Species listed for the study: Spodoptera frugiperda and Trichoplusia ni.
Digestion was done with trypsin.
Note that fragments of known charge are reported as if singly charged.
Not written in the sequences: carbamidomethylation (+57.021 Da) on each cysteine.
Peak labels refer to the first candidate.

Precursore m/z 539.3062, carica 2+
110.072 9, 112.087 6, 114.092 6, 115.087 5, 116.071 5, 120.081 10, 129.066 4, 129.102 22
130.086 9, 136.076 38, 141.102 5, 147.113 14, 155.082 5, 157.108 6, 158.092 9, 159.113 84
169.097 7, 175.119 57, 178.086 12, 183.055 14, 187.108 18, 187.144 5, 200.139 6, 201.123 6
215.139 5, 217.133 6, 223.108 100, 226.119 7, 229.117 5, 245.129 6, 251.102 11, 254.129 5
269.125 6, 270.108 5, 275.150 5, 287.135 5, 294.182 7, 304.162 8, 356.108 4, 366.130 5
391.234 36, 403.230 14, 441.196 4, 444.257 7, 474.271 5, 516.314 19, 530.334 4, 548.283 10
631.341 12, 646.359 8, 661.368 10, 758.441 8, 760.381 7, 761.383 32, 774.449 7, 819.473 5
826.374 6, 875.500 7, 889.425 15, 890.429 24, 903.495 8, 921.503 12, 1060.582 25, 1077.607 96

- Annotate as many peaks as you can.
  y1 (175.119); y2 (304.162); y4 (530.334); y6 (758.441); y7 (921.503); b4 (548.283); b5 (661.368); b6 (774.449); b7 (903.495); y1-H2O (157.108); y1-NH3 (158.092); y2-NH3 (287.135); a7 (875.500); parent (1077.607); immonium R-NH3 (112.087); immonium Y (136.076)

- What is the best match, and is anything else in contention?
  RYVELLER
Certainty: very strong
Alternative assignments: nothing close

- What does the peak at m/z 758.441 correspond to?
  m/z: 758.441 | Ion: y6 | Description: the last 6 residues (VELLER), charge 1+

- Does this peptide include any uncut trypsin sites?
  Missed after R1; count 1.